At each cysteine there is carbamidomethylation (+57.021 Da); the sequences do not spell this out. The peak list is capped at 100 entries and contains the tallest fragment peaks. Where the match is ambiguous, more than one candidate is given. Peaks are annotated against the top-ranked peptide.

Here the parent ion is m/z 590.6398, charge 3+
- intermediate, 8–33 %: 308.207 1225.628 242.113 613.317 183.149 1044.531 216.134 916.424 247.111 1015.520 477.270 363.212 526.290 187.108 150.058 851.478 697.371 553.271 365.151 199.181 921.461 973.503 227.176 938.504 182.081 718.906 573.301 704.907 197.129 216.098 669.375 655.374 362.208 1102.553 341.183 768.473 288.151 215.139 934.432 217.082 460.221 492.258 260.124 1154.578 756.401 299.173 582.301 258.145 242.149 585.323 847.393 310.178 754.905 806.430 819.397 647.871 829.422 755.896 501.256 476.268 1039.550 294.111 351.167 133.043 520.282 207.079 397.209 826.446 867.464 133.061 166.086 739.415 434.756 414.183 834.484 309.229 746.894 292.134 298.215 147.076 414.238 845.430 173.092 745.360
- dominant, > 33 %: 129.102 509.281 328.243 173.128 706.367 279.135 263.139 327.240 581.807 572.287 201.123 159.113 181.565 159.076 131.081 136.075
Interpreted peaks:
y1 182.081
y2 310.178
y3 397.209
y6 739.415
y7 867.464
y8 938.504
y9 1039.550
y9++ 520.282
y10 1154.578
y11 1225.628
y11++ 613.317
y13++ 706.367
y14++ 755.896
y15++ 806.430
b2 159.076
b3 260.124
y2-NH3++ 147.076
y8-NH3 921.461
y14-H2O++ 746.894
b3-H2O 242.113
b4-H2O 341.183
a2 131.081
internal-SVA 258.145
immonium Y 136.075
y14++ isotope 756.401
Peptide: SATVSVADTAQRSVSKY (confidence 99%)
Modified residues: none
Formula: C74H124N22O28
Calculated mass: 1768.8955 Da
Precursor mass error: +1.1 ppm
Matched intensity: 23%
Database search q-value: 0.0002
Source protein: Receptor-type tyrosine-protein phosphatase T (PTPRT, O14522)
Taxon: Homo sapiens
Order not shown by the fragments: S1-A2, S5-V6, R12-V14

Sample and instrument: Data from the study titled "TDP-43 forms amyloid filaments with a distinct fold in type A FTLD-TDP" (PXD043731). The sample originates from Homo sapiens. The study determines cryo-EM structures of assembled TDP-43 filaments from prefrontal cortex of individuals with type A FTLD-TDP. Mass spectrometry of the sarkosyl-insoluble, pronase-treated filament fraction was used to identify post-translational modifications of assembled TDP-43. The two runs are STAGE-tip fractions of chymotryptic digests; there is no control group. Enzyme used for proteolysis: chymotrypsin. The instrument in this experiment was Orbitrap Eclipse; ions were fragmented by HCD.